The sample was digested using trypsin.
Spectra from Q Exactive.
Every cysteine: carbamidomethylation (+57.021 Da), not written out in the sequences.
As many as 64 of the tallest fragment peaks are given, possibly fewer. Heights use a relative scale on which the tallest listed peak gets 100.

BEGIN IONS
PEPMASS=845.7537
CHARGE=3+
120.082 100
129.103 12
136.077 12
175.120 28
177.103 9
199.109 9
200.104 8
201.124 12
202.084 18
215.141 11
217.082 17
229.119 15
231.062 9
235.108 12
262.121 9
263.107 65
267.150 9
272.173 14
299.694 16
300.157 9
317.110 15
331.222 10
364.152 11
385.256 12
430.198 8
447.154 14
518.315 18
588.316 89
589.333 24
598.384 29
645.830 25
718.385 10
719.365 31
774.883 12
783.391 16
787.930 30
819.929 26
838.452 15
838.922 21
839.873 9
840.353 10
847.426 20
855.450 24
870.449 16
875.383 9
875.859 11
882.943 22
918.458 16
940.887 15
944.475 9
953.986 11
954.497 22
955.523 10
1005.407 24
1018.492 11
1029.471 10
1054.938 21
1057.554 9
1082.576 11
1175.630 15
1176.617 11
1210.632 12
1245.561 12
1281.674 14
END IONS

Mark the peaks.
120.082 F immonium, 175.120 y1, 231.062 b2, 447.154 b4-H2O, 518.315 y4, 718.385 y6, 787.930 y14-CH4SO(2+), 819.929 y14(2+), 838.452 y15-CH4SO(2+), 855.450 y7, 870.449 y15(2+), 953.986 y17-NH3(2+), 1082.576 y9, 1210.632 y10, 1281.674 y11

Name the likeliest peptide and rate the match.
1. DDFSFALTPM(ox)LAQQVHEAPVFR, 99%

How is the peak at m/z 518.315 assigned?
m/z 518.315 is identified as y4, representing the last 4 residues (PVFR), charge 1+.

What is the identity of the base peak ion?
That peak, m/z 120.082, is F immonium: the immonium ion of phenylalanine.

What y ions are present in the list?
y1, y4, y6, y7, y9, y10, y11, y14 and y15.

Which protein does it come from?
Transcription regulator (NOT1, F4HVV6), residues 239 to 260; number of other genes with the same peptide: 4.